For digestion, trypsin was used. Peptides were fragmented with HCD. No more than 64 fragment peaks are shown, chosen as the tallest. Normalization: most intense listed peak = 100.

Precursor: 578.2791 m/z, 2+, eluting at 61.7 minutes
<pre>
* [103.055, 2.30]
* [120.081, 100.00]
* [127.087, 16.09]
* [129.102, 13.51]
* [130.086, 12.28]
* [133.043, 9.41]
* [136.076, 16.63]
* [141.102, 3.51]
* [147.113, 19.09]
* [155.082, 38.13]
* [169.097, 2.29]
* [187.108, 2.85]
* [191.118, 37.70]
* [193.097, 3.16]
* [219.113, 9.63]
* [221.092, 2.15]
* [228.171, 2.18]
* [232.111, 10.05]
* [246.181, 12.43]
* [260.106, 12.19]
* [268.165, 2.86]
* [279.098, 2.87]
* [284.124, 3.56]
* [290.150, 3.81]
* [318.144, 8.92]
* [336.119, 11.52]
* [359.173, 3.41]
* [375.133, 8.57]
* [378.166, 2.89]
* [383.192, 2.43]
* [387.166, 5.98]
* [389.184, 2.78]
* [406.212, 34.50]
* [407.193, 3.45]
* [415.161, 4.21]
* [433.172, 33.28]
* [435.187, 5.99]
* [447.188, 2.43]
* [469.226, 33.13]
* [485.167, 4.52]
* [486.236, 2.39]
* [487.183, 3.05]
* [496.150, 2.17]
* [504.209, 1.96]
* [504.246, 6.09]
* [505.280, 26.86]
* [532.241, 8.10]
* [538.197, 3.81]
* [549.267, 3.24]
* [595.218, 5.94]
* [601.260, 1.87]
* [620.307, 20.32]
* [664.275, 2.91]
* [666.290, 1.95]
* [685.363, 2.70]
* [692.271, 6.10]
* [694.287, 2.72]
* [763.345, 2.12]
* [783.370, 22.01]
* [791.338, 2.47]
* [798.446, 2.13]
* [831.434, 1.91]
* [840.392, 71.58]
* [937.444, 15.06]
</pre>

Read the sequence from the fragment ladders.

The neutral mass calculated from the precursor m/z 578.2791 and charge 2+ is 1154.544 Da.

y series, read from the C-terminus, starting from water plus a proton (19.018):
y1 147.113: +128.095 = K
y2 246.181: +99.068 = V
y3 406.212: +160.031 = C(+57.02)
y4 505.280: +99.068 = V
y5 620.307: +115.027 = D
y6 783.370: +163.063 = Y
y7 840.392: +57.022 = G
y8 937.444: +97.052 = P
Taking the last y ion from MH+ leaves 218.11 = possibly A + F

Partial sequence: <gap 218.11>PGYDVC(+57.02)VK.

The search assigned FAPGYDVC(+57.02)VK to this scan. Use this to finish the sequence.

FA accounts for the 218.11 gap (calc. 218.106).
Total: 1154.543 Da calculated, 1154.544 Da from the precursor.

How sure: firm
What each peak is:
120.081 → Imm-F
840.392 → y7
155.082 → int(PG)
191.118 → a2
406.212 → y3
433.172 → int(PGYD)
469.226 → y8^2
505.280 → y4
783.370 → y6
620.307 → y5
147.113 → y1
136.076 → Imm-Y
127.087 → int(PG-CO)
937.444 → y8
129.102 → y1-H2O
246.181 → y2
130.086 → y1-NH3
260.106 → int(VC(+57.02))
336.119 → int(GYD)
232.111 → int(VC(+57.02)-CO)
219.113 → b2
133.043 → Imm-C(cam)
318.144 → int(PGY)
375.133 → int(DVC(+57.02))
532.241 → int(PGYDV)
692.271 → int(PGYDVC(+57.02))
435.187 → int(GYDV)
538.197 → int(YDVC(+57.02))
141.102 → int(AP-CO)
359.173 → int(VC(+57.02)V)
193.097 → int(GY-CO)
378.166 → int(YDV)
279.098 → int(YD)
389.184 → y3-NH3
169.097 → int(AP)
228.171 → y2-H2O
221.092 → int(GY)